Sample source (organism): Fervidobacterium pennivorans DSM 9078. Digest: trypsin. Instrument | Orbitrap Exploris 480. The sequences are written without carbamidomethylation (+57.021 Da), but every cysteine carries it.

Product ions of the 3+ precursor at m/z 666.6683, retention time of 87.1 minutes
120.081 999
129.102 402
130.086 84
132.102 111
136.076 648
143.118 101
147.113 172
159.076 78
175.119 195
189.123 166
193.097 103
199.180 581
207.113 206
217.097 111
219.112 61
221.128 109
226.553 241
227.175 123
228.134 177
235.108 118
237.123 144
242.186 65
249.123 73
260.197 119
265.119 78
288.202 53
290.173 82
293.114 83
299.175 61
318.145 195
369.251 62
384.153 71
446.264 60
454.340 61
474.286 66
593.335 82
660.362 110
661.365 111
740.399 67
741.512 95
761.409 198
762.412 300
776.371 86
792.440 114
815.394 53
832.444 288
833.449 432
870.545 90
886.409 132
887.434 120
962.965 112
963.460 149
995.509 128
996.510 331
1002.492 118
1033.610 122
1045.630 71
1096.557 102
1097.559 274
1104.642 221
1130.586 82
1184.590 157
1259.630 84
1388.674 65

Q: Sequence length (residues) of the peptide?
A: A total of 16 residues.

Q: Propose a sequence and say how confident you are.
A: IIGYYEEKDFFFGELK
How sure: confident
Other candidates: none in contention

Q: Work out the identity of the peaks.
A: 120.081 Imm-F | 129.102 y1-H2O | 130.086 y1-NH3 | 136.076 Imm-Y | 147.113 y1 | 199.180 a2 | 227.175 b2 | 242.186 y2-H2O | 260.197 y2 | 384.153 GYY internal | 446.264 y4 | 593.335 y5 | 740.399 y6 | 776.371 y12^2+ | 886.409 y14^2+ | 996.510 b8 | 1002.492 y8 | 1130.586 y9 | 1259.630 y10 | 1388.674 y11
Further peaks fit a co-eluting peptide: FSTYATWWIR [z=2] - 175.119 y1 | 235.108 b2 | 288.202 y2 | 474.286 y3 | 660.362 y4 | 761.409 y5 | 832.444 y6 | 995.509 y7 | 1096.557 y8